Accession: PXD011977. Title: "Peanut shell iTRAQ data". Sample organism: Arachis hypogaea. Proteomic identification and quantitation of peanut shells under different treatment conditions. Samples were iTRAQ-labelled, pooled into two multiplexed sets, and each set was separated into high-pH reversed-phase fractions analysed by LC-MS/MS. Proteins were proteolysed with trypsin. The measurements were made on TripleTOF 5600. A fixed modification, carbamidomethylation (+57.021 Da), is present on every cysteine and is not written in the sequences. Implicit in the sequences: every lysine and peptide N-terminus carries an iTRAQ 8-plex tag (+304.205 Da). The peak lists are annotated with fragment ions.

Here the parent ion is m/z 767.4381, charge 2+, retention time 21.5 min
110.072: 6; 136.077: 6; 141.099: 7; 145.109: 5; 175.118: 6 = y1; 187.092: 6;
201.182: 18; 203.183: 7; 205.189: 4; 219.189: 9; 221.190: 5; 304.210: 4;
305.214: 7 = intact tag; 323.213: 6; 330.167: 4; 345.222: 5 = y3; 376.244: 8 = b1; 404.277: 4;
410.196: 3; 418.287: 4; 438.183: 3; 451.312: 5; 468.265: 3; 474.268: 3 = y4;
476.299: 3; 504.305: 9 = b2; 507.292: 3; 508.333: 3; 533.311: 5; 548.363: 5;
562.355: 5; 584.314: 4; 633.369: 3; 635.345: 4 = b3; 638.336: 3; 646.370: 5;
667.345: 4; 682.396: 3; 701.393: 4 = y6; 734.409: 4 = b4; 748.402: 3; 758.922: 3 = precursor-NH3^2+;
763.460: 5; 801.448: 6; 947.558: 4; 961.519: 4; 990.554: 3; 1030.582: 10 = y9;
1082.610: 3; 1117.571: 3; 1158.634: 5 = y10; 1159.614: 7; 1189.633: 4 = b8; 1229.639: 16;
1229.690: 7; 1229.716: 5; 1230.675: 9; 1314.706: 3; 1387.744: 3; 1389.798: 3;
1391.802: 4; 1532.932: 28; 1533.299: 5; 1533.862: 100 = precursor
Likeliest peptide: AQMVVQVEAVR (90%)
Chemical formula: C59[13C]7H116N19[15N]O19S; Precursor error: -2.3 ppm; Matched intensity: 38%; Bond coverage: 8 of 10; Residues the ladder does not order: Q6-V7, A9-V10